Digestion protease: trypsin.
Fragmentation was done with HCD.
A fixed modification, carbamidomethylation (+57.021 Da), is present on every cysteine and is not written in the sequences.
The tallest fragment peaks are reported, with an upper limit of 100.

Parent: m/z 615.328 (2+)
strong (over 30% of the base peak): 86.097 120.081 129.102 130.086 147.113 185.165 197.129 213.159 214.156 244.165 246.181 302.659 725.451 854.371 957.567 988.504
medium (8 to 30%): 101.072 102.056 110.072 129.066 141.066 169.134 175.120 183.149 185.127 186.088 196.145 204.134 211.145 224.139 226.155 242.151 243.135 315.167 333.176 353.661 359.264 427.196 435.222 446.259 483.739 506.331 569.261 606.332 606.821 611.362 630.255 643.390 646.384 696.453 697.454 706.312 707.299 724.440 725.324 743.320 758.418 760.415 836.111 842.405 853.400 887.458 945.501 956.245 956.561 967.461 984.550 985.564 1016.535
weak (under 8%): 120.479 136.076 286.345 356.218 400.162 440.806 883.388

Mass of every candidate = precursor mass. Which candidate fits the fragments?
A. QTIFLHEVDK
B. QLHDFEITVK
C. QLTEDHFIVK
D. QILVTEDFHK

Select C (QLTEDHFIVK). Matching the b and y ions to the spectrum gives 3 for A, 4 for B, 9 for C and 3 for D.

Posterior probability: 0.99
Annotated peaks: imm. L/I 86.097; a1 101.072; imm. E 102.056; imm. H 110.072; imm. F 120.081; y1-H2O 129.102; y1-NH3 130.086; y1 147.113; a2 214.156; b2-H2O 224.139; b2 242.151; y2 246.181; b6-H2O 2+ 353.661; y3 359.264; int DHF 400.162; b7-H2O 2+ 427.196; y7-H2O 2+ 435.222; b8-H2O 2+ 483.739; y4 506.331; b5-H2O 569.261; prec-H2O 2+ 606.332; prec-NH3 2+ 606.821; y5 643.390; b6-H2O 706.312; b6-NH3 707.299; y6 758.418; b7-NH3 854.371; y7 887.458; b8-NH3 967.461; y8 988.504
Probably mixed in: VLAGQNSLIEGK (2+, m/z 614.85): y2 204.134; b2 213.159; y3 333.176; y4 446.259; y7 760.415; y9 945.501; y10 1016.535